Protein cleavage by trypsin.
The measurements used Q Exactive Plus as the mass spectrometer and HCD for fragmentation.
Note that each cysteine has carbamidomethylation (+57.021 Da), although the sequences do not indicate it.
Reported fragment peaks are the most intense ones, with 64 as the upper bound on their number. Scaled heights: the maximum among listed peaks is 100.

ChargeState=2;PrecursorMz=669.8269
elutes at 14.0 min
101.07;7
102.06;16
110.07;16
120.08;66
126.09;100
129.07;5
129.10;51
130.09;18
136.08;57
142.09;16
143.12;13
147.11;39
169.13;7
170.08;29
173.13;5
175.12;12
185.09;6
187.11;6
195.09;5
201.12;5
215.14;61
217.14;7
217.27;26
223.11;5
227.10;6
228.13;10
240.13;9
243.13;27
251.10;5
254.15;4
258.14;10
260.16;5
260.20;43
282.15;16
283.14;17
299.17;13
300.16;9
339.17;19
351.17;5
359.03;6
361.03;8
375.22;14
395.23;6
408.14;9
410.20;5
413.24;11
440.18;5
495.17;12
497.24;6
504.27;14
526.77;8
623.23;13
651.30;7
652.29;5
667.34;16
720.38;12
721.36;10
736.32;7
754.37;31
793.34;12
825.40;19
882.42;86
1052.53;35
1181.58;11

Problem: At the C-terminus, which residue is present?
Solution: Lysine, written K.

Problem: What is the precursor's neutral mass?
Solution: 1337.639 Da [(m/z − 1.00728) × 2].

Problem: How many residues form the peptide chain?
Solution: Its length is 11 residues.

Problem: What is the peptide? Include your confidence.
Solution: IEK(+86.00)GASYEDIK (firm, 99%)

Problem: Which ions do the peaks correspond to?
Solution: [(882.42, "y8"), (215.14, "a2"), (136.08, "immonium Y"), (129.10, "y1-H2O"), (260.20, "y2"), (147.11, "y1"), (754.37, "y6"), (243.13, "b2"), (825.40, "y7"), (130.09, "y1-NH3"), (667.34, "y5"), (102.06, "immonium E"), (375.22, "y3"), (504.27, "y4"), (495.17, "int. SYED"), (408.14, "int. YED")]